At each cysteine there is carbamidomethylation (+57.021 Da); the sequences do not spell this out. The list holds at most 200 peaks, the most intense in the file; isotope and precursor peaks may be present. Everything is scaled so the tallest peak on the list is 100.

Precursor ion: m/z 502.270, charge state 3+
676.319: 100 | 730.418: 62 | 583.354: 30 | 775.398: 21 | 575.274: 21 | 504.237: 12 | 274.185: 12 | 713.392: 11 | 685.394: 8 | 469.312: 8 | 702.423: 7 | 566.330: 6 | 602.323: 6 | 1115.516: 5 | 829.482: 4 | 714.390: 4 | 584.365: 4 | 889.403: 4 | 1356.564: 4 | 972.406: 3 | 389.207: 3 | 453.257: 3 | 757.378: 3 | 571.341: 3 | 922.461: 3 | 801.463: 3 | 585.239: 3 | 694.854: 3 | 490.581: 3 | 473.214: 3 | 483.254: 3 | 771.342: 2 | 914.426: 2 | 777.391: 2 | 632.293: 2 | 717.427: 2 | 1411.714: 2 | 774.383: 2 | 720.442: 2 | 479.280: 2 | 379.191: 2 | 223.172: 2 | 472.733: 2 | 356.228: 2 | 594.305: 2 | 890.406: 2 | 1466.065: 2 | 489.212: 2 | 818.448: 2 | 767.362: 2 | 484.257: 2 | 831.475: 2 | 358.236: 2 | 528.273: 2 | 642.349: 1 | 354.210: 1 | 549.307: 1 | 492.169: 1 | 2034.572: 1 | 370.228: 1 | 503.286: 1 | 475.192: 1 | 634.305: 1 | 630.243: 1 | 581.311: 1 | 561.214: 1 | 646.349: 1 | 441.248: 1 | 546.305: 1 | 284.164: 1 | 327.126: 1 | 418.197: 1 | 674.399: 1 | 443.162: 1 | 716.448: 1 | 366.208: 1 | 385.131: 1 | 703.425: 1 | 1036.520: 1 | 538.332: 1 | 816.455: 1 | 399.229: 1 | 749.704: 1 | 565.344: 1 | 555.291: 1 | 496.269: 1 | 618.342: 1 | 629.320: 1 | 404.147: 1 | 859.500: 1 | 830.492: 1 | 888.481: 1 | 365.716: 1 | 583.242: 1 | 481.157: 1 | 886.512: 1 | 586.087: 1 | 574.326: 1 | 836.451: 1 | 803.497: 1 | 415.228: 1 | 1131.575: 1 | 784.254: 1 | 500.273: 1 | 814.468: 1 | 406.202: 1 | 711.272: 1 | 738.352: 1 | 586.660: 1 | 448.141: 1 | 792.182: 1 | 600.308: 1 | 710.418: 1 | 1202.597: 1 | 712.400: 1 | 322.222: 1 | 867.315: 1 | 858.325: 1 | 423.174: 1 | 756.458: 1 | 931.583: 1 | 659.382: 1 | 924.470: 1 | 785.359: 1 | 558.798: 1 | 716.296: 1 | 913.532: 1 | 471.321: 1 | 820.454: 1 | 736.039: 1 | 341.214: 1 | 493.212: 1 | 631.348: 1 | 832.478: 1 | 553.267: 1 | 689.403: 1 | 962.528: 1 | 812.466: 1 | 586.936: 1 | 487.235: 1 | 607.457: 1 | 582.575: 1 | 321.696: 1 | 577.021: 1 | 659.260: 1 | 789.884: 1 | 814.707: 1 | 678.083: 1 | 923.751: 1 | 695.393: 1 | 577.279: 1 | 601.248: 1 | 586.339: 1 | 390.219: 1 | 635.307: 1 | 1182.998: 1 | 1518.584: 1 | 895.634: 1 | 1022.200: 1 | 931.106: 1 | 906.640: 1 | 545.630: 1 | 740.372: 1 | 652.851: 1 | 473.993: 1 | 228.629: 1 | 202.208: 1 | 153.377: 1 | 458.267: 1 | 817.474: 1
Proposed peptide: KGVAINFVTADDVR
ID confidence: 0.99
Modified residues: none
Chemical formula: C66H109N19O21
Bonds covered: 9 of 13
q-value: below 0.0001
Protein match: ATP-dependent RNA helicase eIF4A (PDIGIT_LOCUS2227, A0A9W4XL88)
Position in protein: 359-372
Taxon: Periconia digitata
Order not fixed by the main ion series: K1-A4, V13-R14
Peak labels: y2 274.185 | GVAI internal 341.214 | b4 356.228 | b7²⁺ 365.716 | y7-H2O²⁺ 379.191 | y3 389.207 | b5 469.312 | parent-H2O³⁺ 496.269 | y4 504.237 | b11²⁺ 558.798 | b6-H2O 565.344 | b6-NH3 566.330 | y5 575.274 | b6 583.354 | y6 676.319 | a7 702.423 | a7 13C 703.425 | b7-H2O 712.400 | b7-NH3 713.392 | b7-NH3 13C 714.390 | b7 730.418 | y7-H2O 757.378 | y7 775.398 | b8-NH3 812.466 | b8 829.482 | b8 13C 830.492 | y8 922.461 | y9 1036.520 | y10-H2O 1131.575 | y11-H2O 1202.597

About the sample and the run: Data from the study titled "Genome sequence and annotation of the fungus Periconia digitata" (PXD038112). The sample is from Periconia digitata. Sample conditions: strain: Y3 (CNCM I-4278); material: mycelium. Enzymatic digestion was performed using trypsin. Instrument for these spectra: timsTOF Pro.